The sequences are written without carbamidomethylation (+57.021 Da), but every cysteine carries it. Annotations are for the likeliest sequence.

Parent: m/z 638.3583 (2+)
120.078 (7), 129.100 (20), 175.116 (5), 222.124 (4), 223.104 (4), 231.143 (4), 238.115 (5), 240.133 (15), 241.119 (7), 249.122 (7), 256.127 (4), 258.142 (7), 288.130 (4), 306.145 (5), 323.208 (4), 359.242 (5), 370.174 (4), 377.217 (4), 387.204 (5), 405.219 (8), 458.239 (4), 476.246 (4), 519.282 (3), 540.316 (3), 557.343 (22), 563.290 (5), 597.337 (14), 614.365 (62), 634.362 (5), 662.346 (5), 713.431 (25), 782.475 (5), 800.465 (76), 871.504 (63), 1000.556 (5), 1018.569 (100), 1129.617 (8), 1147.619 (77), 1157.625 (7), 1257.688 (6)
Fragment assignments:
175.116: y1 +R
359.242: y3 +LA
557.343: y5 +PT
614.365: y6 +G
713.431: y7 +V
800.465: y8 +S
871.504: y9 +A
1018.569: y10 +F
1147.619: y11 +E
258.142: b2 +KE
405.219: b3 +F
476.246: b4 +A
563.290: b5 +S
662.346: b6 +V
540.316: y5-NH3
597.337: y6-NH3
1000.556: y10-H2O
1129.617: y11-H2O
240.133: b2-H2O
241.119: b2-NH3
387.204: b3-H2O
458.239: b4-H2O
377.217: a3
634.362: a6
306.145: internal FAS
Proposed peptide: KEFASVGPTLAR
Reliability: almost certain
Also possible: n/a
Formula: C57H94N16O17 | Intensity explained: 86% | Backbone bonds with an ion: 9 of 11 | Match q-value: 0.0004

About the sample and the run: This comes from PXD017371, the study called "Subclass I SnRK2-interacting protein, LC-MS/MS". Taxon: Arabidopsis thaliana. Co-IP with anti-GFP MicroBeads, in-gel Trypsin/Lys-C digestion, GL-Tip SDB/GC desalting; nanoLC (C18 monolithic column) with TripleTOF 5600, top 20 data-dependent MS/MS. The sample: material: seedlings, GFP immunoprecipitate; extract: anti-GFP co-immunoprecipitation. Digestion was done with trypsin. What were the spectra measured on? TripleTOF 5600.